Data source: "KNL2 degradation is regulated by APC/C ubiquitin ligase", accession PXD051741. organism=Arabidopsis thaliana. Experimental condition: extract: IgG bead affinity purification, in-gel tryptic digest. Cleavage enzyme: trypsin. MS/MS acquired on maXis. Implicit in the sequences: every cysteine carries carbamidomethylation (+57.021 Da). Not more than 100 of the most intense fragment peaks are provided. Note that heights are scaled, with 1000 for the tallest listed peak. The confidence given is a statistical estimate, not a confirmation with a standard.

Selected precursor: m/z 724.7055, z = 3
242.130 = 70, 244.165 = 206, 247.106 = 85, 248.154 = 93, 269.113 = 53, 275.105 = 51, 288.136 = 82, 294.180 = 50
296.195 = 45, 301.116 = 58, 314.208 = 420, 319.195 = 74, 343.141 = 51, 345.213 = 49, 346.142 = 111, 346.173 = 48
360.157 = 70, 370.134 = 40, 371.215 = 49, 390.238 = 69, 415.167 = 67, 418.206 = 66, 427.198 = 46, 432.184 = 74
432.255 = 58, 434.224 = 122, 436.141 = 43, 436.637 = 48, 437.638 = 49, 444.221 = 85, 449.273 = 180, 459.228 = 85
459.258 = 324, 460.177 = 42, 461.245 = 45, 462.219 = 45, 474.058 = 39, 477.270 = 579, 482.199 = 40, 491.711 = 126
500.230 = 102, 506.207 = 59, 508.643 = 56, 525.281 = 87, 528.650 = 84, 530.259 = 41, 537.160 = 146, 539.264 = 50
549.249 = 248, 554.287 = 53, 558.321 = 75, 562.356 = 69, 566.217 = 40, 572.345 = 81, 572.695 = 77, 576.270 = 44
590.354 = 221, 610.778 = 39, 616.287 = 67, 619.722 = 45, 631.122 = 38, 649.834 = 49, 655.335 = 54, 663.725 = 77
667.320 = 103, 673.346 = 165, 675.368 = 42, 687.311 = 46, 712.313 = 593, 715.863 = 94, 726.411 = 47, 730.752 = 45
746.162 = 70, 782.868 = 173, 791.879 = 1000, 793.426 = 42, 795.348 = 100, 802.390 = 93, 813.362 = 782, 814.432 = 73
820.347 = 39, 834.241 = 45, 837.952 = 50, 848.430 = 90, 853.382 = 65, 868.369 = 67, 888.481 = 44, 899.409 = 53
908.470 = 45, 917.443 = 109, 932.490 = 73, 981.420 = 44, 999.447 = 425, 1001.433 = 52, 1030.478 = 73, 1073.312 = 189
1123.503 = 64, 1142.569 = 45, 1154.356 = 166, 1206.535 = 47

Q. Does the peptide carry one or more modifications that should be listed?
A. None.

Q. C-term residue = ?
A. Lysine, K.

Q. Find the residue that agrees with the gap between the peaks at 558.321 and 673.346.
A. Peak-to-peak difference 115.025; matches aspartate (D), residue mass 115.027.

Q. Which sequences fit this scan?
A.
1) SILYIPGMGPLNNEDVTNPK - confident, 99%

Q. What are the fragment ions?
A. 791.88 [y15^2], 477.27 [b4], 314.21 [b3], 459.26 [y4], 590.35 [b5], 244.17 [y2], 449.27 [a4], 782.87 [y15-H2O^2], 673.35 [y6], 802.39 [y7], 848.43 [y16^2], 572.35 [b5-H2O], 558.32 [y5], 1030.48 [y9], 932.49 [b9], 562.36 [a5], 390.24 [internal ILY], 655.34 [y6-H2O], 899.41 [y8-NH3], 343.14 [internal PGMG], 726.41 [b7-H2O], 296.20 [b3-H2O]

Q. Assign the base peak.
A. m/z 791.879 is due to y15^2, that is, the last 15 residues (PGMGPLNNEDVTNPK), charge 2+.

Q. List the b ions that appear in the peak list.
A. b3, b4, b5 and b9.

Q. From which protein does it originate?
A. Heat shock protein 90-5, chloroplastic (HSP90-5, Q9SIF2), residues 378 to 397 (other genes whose proteins hold it: 2).